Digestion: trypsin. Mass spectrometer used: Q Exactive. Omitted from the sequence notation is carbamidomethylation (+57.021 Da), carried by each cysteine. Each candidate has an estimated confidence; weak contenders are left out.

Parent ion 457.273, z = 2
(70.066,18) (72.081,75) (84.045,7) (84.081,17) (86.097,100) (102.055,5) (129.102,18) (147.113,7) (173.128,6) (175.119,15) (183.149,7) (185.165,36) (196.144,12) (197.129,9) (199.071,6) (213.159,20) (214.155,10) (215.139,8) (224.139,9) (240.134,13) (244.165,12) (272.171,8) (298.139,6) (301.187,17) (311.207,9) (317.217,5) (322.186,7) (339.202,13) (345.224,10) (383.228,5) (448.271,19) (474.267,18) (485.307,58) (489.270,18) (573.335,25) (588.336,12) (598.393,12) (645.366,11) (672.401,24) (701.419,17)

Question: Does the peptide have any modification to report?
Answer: Negative.

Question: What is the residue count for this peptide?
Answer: A total of 8 residues.

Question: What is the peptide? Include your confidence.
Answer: QLVVEAVR
ID confidence: high
Alternative assignments: ESVIPAAVK (very low)

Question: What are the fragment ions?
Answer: {"72.081": "imm V", "84.045": "imm E-H2O", "86.097": "imm L/I", "102.055": "imm E", "175.119": "y1", "185.165": "internal LV-CO", "213.159": "internal LV", "214.155": "a2", "224.139": "b2-H2O", "345.224": "y3", "448.271": "parent-H2O++", "474.267": "y4", "573.335": "y5", "672.401": "y6"}